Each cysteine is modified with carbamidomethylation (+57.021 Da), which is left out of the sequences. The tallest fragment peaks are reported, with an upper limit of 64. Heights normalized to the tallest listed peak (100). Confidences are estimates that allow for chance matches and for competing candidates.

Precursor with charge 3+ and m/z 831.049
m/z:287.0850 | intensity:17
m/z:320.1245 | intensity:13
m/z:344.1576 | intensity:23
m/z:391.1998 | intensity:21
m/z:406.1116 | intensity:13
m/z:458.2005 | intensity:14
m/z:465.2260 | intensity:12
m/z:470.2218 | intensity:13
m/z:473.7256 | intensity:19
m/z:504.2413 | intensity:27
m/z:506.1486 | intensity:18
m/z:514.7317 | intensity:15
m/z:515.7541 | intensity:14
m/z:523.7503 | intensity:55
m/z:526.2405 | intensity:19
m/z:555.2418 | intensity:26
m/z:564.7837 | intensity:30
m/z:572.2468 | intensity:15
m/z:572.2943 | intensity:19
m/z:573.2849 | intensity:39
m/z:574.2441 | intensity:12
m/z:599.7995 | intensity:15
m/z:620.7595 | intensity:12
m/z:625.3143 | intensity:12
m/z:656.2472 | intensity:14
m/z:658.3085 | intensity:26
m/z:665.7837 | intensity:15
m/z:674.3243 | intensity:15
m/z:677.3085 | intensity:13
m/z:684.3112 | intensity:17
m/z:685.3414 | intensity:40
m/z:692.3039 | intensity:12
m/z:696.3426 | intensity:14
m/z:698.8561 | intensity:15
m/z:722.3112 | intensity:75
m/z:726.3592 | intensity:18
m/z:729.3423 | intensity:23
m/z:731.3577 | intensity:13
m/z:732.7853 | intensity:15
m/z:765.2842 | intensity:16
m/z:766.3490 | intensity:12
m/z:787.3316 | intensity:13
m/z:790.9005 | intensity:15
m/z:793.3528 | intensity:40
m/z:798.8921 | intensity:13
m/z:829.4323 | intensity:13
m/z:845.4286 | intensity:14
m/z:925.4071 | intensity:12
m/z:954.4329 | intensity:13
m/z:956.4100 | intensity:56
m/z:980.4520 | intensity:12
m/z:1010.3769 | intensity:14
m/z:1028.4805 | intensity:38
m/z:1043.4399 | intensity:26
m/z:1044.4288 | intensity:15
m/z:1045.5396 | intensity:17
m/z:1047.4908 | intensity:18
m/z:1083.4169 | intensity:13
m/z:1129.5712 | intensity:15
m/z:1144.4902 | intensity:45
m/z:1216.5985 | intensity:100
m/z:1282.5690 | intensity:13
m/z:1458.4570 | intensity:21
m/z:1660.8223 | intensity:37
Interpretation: LPQMTNPYTVAMTSYAM(ox)ANENK (confidence 90%)
Mods: oxidation on M17; Molecular formula: C106H167N27O36S3; Theoretical neutral mass: 2490.1229 Da; Order not fixed by the main ion series: L1-A11, M17-A18, N19-K22
Matched peaks:
ion	m/z
y4	504.2413
y6	722.3112
y7	793.3528
y8	956.4100
y9	1043.4399
y10	1144.4902
b11	1216.5985
y6-CH4SO	658.3085
y12-CH4SO	1282.5690
b9-H2O	1028.4805
int MTS	320.1245
int PQMTN	572.2468

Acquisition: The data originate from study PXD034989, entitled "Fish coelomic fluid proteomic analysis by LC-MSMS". Digestion: trypsin. The mass spectrometer was timsTOF Pro.